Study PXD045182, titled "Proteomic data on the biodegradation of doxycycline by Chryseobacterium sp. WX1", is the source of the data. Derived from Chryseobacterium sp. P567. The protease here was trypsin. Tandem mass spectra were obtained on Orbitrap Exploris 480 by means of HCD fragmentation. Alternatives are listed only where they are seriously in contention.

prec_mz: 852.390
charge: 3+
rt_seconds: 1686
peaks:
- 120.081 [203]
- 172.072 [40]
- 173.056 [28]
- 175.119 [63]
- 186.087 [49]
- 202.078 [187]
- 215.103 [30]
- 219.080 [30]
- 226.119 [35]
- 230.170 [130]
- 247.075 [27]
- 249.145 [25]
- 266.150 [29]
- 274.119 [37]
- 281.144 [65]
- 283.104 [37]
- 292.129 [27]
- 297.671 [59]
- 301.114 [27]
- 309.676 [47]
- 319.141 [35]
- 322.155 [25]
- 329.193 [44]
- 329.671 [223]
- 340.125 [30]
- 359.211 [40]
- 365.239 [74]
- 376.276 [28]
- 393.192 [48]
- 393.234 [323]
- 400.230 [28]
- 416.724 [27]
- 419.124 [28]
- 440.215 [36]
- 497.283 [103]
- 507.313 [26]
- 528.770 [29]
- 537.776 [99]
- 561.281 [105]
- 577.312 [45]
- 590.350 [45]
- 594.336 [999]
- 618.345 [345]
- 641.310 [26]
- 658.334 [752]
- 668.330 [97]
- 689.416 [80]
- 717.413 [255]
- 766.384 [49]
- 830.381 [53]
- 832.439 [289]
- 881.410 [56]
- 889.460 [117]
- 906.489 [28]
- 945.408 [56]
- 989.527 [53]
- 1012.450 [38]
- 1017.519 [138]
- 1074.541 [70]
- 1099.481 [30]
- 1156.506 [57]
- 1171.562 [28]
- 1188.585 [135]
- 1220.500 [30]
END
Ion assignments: 120.081 imm F, 172.072 GN internal, 173.056 DG internal, 175.119 y1, 186.087 GQ internal, 215.103 VD internal, 219.080 SM internal, 226.119 PQ internal, 230.170 intact tag, 247.075 MD internal, 249.145 y5-CH4SO++, 266.150 PPA internal, 274.119 FGS-H2O internal, 281.144 y5++, 292.129 FGS internal, 297.671 y6-CH4SO++, 301.114 DGQ internal, 319.141 GNF internal, 322.155 y2, 329.193 y3-CH4SO, 329.671 y6++, 365.239 a1, 393.192 y3, 393.234 b1, 400.230 y4-CH4SO, 419.124 MDGD internal, 440.215 PQVD internal, 497.283 y5-CH4SO, 561.281 y5, 590.350 a3, 594.336 y6-CH4SO, 618.345 b3, 641.310 y6-NH3, 658.334 y6, 689.416 a4, 717.413 b4, 766.384 y8-CH4SO, 830.381 y8, 832.439 b5, 881.410 y9-CH4SO, 889.460 b6, 945.408 y9, 989.527 a7, 1012.450 y10-CH4SO, 1017.519 b7, 1074.541 b8, 1099.481 y11-CH4SO, 1156.506 y12-CH4SO, 1171.562 b9-NH3, 1188.585 b9, 1220.500 y12
Peptide call: [TMT6plex]-YPQVDGQGNFGSMDGDPPAAM[Oxidation]R (almost certain, 99%)
Mods: a TMT 6/10/11-plex tag on the N-terminus and oxidation on M21
Molecular formula: C105[13C]4H164N29[15N]O37S2
Monoisotopic mass: 2554.1420 Da
Share of listed intensity explained: 89%
Cleavages seen: 16 of 21
Observed mass: 2554.148 Da